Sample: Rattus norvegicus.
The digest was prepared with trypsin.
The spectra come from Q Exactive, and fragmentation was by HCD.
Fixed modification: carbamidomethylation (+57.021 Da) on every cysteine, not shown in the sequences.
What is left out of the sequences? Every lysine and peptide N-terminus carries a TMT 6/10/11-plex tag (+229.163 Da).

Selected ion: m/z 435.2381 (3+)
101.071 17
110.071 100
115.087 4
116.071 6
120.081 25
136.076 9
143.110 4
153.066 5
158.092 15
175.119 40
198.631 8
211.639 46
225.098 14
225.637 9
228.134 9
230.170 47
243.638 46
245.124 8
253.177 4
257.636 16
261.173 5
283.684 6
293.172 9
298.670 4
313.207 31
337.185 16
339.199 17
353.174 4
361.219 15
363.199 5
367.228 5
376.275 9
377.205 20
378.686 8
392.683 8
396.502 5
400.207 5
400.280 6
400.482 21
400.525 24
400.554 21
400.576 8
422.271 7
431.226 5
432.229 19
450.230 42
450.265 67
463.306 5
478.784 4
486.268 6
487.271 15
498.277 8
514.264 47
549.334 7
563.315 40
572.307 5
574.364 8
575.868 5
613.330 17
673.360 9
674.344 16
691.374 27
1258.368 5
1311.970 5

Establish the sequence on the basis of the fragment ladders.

Precursor neutral mass is 1302.692 Da (m/z 435.2381, charge state 3+).

y series (read from the C-terminus; start 19.018, water plus a proton):
y1 175.119: +156.101 = R
y3 363.199: +188.080 = a mass that would fit G + M, or S + T
y4 450.230: +87.031 = S
y5 563.315: +113.085 = L/I
y6 691.374: +128.059 = Q
Gap between the last y ion and the whole peptide (MH+): 612.33 = a stretch that the mass alone does not identify

b series (read from the N-terminus; start 1.007, a proton):
b1 377.205: +376.198 = M(+15.99) with the terminal +229.16
b2 514.264: +137.059 = H
b3 613.330: +99.066 = V

Result: M[+15.9949]HVQLS<gap 188.080>R, incomplete where a mass is shown. L stands for leucine or isoleucine, which have the same mass.

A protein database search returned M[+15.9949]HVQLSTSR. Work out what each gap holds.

188.080 = TS (calculated 188.080)
Calculated mass 1302.692 Da; observed 1302.692 Da.

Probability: 0.99
Marked peaks: imm. Q (101.07), imm. H (110.07), y1-NH3 (158.09), y1 (175.12), int(VQ) (228.13), tag ion (230.17), y2-NH3 (245.12), b2++ (257.64), y6-H2O++ (337.19), y3 (363.20), b1 (377.21), y4 (450.23), b2-CH4SO (450.27), a2 (486.27), b2 (514.26), b3-CH4SO (549.33), y5 (563.32), b3 (613.33), y6-H2O (673.36), y6-NH3 (674.34), y6 (691.37)